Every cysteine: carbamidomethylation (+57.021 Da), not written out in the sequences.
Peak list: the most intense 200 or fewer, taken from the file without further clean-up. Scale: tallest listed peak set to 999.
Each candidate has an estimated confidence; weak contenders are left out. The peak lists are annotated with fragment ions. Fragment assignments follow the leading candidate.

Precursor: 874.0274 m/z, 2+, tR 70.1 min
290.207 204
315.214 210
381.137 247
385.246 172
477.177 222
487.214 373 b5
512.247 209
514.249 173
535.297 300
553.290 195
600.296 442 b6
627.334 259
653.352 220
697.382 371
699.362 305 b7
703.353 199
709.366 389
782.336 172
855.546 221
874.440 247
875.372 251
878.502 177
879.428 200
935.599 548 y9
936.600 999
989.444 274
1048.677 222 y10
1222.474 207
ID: SAQEAIVLPPLVALAVR (confidence 0.85)
Formula: C80H139N21O22
Error: -0.1 ppm
Explained intensity: 24%
Cleavages seen: 4 of 16
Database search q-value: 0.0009
Protein: Sucrose synthase (C24_LOCUS14519, A0A5S9XHE2)
Location: 75-91
Organism: Arabidopsis thaliana

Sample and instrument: This sample is of Arabidopsis thaliana origin. Protease: trypsin. Acquisition was done on maXis.